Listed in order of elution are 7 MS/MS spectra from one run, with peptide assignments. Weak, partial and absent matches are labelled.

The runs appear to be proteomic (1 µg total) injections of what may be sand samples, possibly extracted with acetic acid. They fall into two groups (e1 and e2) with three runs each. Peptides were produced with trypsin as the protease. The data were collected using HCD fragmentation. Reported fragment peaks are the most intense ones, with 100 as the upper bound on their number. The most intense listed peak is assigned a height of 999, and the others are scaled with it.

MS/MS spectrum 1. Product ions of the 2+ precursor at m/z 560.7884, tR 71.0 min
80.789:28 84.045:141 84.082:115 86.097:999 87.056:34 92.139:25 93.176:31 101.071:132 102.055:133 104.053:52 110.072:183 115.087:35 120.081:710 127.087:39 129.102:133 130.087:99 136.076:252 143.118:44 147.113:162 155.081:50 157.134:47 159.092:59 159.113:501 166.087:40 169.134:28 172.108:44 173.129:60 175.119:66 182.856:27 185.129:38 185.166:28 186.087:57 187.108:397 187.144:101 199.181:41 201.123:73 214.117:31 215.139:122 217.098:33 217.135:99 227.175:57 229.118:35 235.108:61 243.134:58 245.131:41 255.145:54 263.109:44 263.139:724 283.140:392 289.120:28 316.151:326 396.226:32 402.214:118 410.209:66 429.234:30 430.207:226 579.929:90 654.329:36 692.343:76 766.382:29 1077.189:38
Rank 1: SVELPGQFPF
ID confidence: confident
Molecular formula: C54H77N11O15 | Explained intensity: 69% | Cleavages seen: 6 of 9 | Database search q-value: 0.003
Fragment matches:
| m/z | ion |
|---|---|
| 166.087 | y1 +F |
| 263.139 | y2 +P |
| 410.209 | y3 +F |
| 692.343 | y6 +PGQ |
| 187.108 | b2 +SV |
| 316.151 | b3 +E |
| 429.234 | b4 +L |
| 245.131 | y2-H2O |
| 159.113 | a2 |
| 127.087 | internal PG-CO |
| 155.081 | internal PG |
| 186.087 | internal GQ |
| 201.123 | internal VE-CO |
| 215.139 | internal EL-CO |
| 229.118 | internal VE |
| 243.134 | internal EL |
| 283.140 | internal PGQ |
| 396.226 | internal LPGQ |
| 430.207 | internal PGQF |
| 84.045 | imm(E-H2O) |
| 86.097 | imm(L/I) |
| 101.071 | imm(Q) |
| 102.055 | imm(E) |
| 120.081 | imm(F) |

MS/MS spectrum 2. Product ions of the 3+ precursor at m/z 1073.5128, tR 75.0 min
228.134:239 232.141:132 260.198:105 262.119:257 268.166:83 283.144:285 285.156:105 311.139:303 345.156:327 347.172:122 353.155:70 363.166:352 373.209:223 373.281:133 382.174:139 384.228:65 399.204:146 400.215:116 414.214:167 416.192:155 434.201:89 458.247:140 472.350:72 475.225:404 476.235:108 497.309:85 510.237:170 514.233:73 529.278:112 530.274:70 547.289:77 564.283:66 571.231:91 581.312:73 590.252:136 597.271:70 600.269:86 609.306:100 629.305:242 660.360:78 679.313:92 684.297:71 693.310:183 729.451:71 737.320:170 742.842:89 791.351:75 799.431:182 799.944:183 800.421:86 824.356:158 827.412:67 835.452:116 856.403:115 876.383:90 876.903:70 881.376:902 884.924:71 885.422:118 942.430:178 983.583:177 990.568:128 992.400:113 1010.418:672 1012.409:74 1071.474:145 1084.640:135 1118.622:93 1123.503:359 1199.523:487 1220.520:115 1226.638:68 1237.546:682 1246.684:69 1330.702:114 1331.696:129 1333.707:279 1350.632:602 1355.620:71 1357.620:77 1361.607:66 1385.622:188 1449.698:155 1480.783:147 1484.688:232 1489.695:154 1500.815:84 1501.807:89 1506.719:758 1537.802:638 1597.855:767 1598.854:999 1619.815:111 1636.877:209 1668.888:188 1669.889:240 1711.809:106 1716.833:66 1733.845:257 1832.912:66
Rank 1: YIHGGTPTDEQWVNIGVLNLEGSFDNEGR picked at isotope +1
ID confidence: confident
Molecular formula: C141H209N39O48 | Explained intensity: 48% | Cleavages seen: 21 of 28 | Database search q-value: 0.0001
Fragment matches:
| m/z | ion |
|---|---|
| 232.141 | y2 +GR |
| 475.225 | y4 +NE |
| 590.252 | y5 +D |
| 737.320 | y6 +F |
| 824.356 | y7 +S |
| 881.376 | y8 +G |
| 1010.418 | y9 +E |
| 1123.503 | y10 +L |
| 1237.546 | y11 +N |
| 1350.632 | y12 +L |
| 1449.698 | y13 +V |
| 1506.719 | y14 +G |
| 1619.815 | y15 +I |
| 1733.845 | y16 +N |
| 1832.912 | y17 +V |
| 414.214 | b3 +YIH |
| 629.305 | b6 +GGT |
| 827.412 | b8 +PT |
| 942.430 | b9 +D |
| 1071.474 | b10 +E |
| 1199.523 | b11 +Q |
| 600.269 | b11^2 |
| 1385.622 | b12 +W |
| 693.310 | b12^2 |
| 1484.688 | b13 +V |
| 742.842 | b13^2 |
| 1711.809 | b15 +NI |
| 856.403 | b15^2 |
| 884.924 | b16^2 +G |
| 992.400 | y9-H2O |
| 1220.520 | y11-NH3 |
| 1489.695 | y14-NH3 |
| 1716.833 | y16-NH3 |
| 791.351 | b14-NH3^2 |
| 1357.620 | a12 |
| 228.134 | internal NI |
| 285.156 | internal NIG |
| 353.155 | internal HGGT |
| 384.228 | internal VNIG |
| 885.422 | b16^2 M+1 |

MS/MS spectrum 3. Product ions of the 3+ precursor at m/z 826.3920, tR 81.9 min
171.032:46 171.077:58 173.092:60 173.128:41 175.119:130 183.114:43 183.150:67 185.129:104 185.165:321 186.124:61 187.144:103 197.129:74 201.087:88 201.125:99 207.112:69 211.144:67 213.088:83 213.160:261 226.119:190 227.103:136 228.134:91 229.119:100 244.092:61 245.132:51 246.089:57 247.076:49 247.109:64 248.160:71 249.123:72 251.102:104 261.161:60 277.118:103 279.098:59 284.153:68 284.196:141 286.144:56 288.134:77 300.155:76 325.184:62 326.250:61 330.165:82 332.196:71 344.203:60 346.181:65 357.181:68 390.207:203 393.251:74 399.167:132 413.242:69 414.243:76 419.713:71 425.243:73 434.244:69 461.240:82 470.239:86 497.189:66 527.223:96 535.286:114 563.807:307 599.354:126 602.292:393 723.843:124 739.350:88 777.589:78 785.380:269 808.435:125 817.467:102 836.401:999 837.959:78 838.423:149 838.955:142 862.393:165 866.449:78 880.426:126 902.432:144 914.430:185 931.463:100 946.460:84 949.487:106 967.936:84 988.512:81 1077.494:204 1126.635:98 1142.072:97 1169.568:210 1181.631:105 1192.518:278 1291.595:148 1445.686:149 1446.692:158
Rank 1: LVAEMMN(deam)EIFEGYIPHPDTNR
ID confidence: tentative
Lower-ranked matches: LVAEMMNEIFEGYIPHPDTNR picked at isotope +1 - tentative
Fragment matches, taking the likeliest candidate:
| m/z | ion |
|---|---|
| 175.119 | y1 +R |
| 390.207 | y3 +TN |
| 602.292 | y5 +PD |
| 739.350 | y6 +H |
| 836.401 | y7 +P |
| 949.487 | y8 +I |
| 1169.568 | y10 +GY |
| 1445.686 | y12 +FE |
| 213.160 | b2 +LV |
| 284.196 | b3 +A |
| 413.242 | b4 +E |
| 185.165 | a2 |
| 300.155 | internal VAE |
| 1446.692 | y12 M+1 |

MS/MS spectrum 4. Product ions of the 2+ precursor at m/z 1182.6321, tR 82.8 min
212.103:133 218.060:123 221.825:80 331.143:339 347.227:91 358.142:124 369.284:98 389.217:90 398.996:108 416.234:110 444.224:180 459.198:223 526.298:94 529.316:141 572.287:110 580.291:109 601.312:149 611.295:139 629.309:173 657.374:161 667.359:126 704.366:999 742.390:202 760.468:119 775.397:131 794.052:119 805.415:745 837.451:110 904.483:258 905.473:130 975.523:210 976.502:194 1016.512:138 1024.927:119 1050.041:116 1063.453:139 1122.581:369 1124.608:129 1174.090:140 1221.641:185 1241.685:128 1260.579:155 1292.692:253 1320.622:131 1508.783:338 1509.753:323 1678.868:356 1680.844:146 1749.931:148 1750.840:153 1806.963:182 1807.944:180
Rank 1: LLC(cam)GLGAGLSEAVFAVTPMETVK picked at isotope +1
ID confidence: confident
Molecular formula: C105H175N25O32S2 | Explained intensity: 56% | Cleavages seen: 14 of 22 | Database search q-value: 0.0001
Fragment matches:
| m/z | ion |
|---|---|
| 347.227 | y3 +TVK |
| 704.366 | y6 +PME |
| 805.415 | y7 +T |
| 904.483 | y8 +V |
| 975.523 | y9 +A |
| 1122.581 | y10 +F |
| 1221.641 | y11 +V |
| 1292.692 | y12 +A |
| 1508.783 | y14 +SE |
| 1678.868 | y16 +GL |
| 1749.931 | y17 +A |
| 1806.963 | y18 +G |
| 444.224 | b4 |
| 742.390 | b8 |
| 667.359 | b7-H2O |
| 837.451 | b9-H2O |
| 416.234 | a4 |
| 218.060 | internal C(cam)G |
| 331.143 | internal LC(cam)G |
| 358.142 | internal PME |
| 389.217 | internal AVFA |

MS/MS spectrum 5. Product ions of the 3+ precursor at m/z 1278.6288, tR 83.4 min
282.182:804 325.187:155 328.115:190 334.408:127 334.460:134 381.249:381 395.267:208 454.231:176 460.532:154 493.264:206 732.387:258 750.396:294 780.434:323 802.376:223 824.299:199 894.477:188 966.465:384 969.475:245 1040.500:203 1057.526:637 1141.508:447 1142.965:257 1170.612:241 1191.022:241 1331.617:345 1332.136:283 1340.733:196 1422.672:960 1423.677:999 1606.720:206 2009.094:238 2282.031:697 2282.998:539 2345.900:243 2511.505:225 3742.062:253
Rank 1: YNPLNEALAAIPIAVPDDQSSTEPMDISEGSITSGTK picked at isotope +2
ID confidence: fairly confident
Molecular formula: C164H263N41O62S | Explained intensity: 68% | Cleavages seen: 10 of 36 | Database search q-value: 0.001
Fragment matches:
| m/z | ion |
|---|---|
| 493.264 | y5 |
| 750.396 | y8 +GSI |
| 966.465 | y10 +SE |
| 1422.672 | y14 |
| 2282.031 | y22 |
| 1141.508 | y22^2 |
| 1191.022 | y23^2 +V |
| 1331.617 | y26^2 +PIA |
| 1423.677 | y28^2 +AI |
| 802.376 | b7 |
| 1057.526 | b10 +LAA |
| 1170.612 | b11 +I |
| 732.387 | y8-H2O |
| 969.475 | b9-NH3 |
| 1040.500 | b10-NH3 |
| 282.182 | internal AIP |
| 325.187 | internal NPL |
| 328.115 | internal PDD |
| 381.249 | internal PIAV |
| 454.231 | internal PLNE |

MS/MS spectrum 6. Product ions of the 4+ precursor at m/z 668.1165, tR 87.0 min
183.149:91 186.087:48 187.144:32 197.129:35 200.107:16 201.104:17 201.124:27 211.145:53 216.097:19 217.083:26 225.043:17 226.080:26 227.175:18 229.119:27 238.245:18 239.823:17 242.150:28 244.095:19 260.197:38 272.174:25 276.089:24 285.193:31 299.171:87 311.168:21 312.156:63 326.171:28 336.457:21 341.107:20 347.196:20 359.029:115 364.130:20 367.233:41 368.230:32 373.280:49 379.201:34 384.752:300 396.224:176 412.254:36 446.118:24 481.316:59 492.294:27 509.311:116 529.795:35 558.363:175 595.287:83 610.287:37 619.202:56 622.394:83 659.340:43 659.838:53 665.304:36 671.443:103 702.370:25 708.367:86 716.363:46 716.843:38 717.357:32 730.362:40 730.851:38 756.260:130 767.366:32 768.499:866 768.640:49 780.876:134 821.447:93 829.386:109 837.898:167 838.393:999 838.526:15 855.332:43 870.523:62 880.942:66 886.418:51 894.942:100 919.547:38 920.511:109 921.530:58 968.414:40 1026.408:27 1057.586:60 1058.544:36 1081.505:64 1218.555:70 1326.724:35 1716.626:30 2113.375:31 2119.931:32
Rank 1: N(deam)TIQHILVHMENEDILPLGQILK
ID confidence: fairly confident
Lower-ranked matches: NTIQ(deam)HILVHMENEDILPLGQILK - doubtful
Molecular formula: C119H197N31O36S | Explained intensity: 69% | Cleavages seen: 16 of 22 | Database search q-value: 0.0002
Fragment matches, taking the likeliest candidate:
| m/z | ion |
|---|---|
| 260.197 | y2 +LK |
| 373.280 | y3 +I |
| 187.144 | y3^2 |
| 558.363 | y5 +GQ |
| 671.443 | y6 +L |
| 768.499 | y7 +P |
| 384.752 | y7^2 |
| 217.083 | b2 +N(deam)T |
| 595.287 | b5 +IQH |
| 708.367 | b6 +I |
| 821.447 | b7 +L |
| 920.511 | b8 +V |
| 1057.586 | b9 +H |
| 659.340 | b11^2 +ME |
| 716.363 | b12^2 +N |
| 780.876 | b13^2 +E |
| 838.393 | b14^2 +D |
| 894.942 | b15^2 +I |
| 312.156 | b3-H2O |
| 829.386 | b14-H2O^2 |
| 886.418 | b15-NH3^2 |
| 183.149 | internal LP-CO |
| 186.087 | internal GQ |
| 201.124 | internal DI-CO |
| 211.145 | internal LP |
| 216.097 | internal EN-CO |
| 227.175 | internal IL |
| 229.119 | internal DI |
| 242.150 | internal IQ |
| 244.095 | internal EN |
| 299.171 | internal LGQ |
| 396.224 | internal PLGQ |
| 412.254 | internal LGQI |
| 492.294 | internal IQHI |
| 509.311 | internal PLGQI |
| 622.394 | internal PLGQIL |
| 659.838 | b11^2 M+1 |

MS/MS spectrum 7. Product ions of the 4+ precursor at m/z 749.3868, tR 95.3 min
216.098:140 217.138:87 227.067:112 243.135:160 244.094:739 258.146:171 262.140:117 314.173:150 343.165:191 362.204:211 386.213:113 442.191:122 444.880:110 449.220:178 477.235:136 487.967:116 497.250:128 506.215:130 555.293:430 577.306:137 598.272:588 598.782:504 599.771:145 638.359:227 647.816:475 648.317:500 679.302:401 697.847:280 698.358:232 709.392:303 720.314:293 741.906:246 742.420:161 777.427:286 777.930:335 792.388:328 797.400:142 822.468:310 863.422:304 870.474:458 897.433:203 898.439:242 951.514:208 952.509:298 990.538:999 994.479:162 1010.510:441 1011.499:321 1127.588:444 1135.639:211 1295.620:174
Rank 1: DQVYDVAADLYSVAIEIHPTAVLYGNR picked at isotope +2
ID confidence: fairly confident
Molecular formula: C135H206N34O43 | Explained intensity: 38% | Cleavages seen: 9 of 26 | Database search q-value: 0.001
Fragment matches:
| m/z | ion |
|---|---|
| 990.538 | y9 |
| 1127.588 | y10 +H |
| 741.906 | y13^2 +IEI |
| 777.427 | y14^2 +A |
| 870.474 | y16^2 +SV |
| 244.094 | b2 +DQ |
| 343.165 | b3 +V |
| 506.215 | b4 +Y |
| 720.314 | b6 +DV |
| 555.293 | y10-H2O^2 |
| 227.067 | b2-NH3 |
| 216.098 | a2 |
| 258.146 | internal SVA |
| 314.173 | internal AIE |
| 477.235 | internal VYDV |
| 777.930 | y14^2 M+1 |